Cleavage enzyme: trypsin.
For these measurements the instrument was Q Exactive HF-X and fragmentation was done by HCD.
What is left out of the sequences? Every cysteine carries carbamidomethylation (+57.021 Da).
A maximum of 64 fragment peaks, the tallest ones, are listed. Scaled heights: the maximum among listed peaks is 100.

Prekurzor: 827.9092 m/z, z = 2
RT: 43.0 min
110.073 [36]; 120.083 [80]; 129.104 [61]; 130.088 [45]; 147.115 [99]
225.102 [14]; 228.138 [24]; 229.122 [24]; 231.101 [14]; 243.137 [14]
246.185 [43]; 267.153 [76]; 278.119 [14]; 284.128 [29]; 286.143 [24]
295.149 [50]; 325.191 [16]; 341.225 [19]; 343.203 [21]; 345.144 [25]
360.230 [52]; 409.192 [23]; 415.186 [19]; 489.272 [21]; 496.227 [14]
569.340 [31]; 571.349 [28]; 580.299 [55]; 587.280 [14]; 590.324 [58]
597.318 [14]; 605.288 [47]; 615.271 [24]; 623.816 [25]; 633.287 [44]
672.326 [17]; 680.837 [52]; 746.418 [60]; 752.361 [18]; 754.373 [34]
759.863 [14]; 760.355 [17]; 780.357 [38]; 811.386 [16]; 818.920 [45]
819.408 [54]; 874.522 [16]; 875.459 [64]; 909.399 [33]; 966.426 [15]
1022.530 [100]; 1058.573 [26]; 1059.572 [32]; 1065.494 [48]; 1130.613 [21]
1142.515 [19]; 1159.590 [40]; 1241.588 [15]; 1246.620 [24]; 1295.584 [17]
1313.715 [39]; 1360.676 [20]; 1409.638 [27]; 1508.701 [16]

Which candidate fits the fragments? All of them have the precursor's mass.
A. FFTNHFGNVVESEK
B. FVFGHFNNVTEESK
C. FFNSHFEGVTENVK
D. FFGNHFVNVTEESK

C, peptide FFNSHFEGVTENVK.

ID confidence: 99%
What each peak is: 110.07 is imm(H), 120.08 is imm(F), 129.10 is y1-18, 130.09 is y1-17, 147.12 is y1, 225.10 is int. SH, 231.10 is int. TE, 246.19 is y2, 267.15 is a2, 286.14 is int. EGV, 295.15 is b2, 343.20 is y3-17, 345.14 is int. TEN, 360.23 is y3, 409.19 is b3, 489.27 is y4, 496.23 is b4, 580.30 is y10^2, 590.32 is y5, 605.29 is a5, 615.27 is b5-18, 623.82 is y11^2, 633.29 is b5, 672.33 is y12-17^2, 680.84 is y12^2, 746.42 is y7, 752.36 is a6, 754.37 is y13^2, 780.36 is b6, 875.46 is y8, 909.40 is b7, 966.43 is b8, 1022.53 is y9, 1065.49 is b9, 1159.59 is y10, 1246.62 is y11, 1295.58 is b11, 1360.68 is y12, 1409.64 is b12, 1508.70 is b13